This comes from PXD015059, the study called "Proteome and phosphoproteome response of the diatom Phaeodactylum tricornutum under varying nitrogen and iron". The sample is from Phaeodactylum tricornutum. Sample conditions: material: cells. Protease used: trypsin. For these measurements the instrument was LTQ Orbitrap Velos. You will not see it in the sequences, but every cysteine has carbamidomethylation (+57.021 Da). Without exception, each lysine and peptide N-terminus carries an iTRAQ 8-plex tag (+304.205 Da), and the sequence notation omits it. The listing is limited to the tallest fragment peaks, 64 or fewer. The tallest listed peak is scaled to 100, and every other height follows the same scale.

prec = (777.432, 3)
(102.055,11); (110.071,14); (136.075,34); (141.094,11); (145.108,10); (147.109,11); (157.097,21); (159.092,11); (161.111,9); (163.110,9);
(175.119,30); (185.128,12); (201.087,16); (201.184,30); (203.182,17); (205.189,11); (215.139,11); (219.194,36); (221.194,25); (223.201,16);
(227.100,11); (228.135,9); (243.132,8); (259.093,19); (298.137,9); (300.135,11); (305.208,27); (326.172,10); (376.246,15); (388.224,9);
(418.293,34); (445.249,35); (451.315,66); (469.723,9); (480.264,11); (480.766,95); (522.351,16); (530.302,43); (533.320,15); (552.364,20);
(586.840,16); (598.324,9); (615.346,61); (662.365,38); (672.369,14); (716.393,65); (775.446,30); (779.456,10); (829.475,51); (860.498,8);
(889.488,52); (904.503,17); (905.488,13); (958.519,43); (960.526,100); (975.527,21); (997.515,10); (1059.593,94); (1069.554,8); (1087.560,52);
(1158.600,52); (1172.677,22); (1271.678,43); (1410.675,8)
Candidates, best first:
#1 LDELNAVLAEEITPTLER 0.99
PTMs: only the fixed ones; Calculated monoisotopic mass: 2329.2684 Da; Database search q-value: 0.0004; Protein's organism: Phaeodactylum tricornutum; Order not shown by the fragments: P14-E17
Marked peaks: 175.12 is y1, 615.35 is y5, 716.39 is y6, 829.48 is y7, 958.52 is y8, 1087.56 is y9, 1158.60 is y10, 1271.68 is y11, 418.29 is b1, 533.32 is b2, 662.37 is b3, 775.45 is b4, 889.49 is b5, 960.53 is b6, 1059.59 is b7, 1172.68 is b8, 598.32 is y5-17, 1069.55 is y9-18, 185.13 is internal LA, 201.09 is internal AE, 215.14 is internal IT, 228.14 is internal LN, 243.13 is internal EL, 259.09 is internal EE, 102.06 is E immonium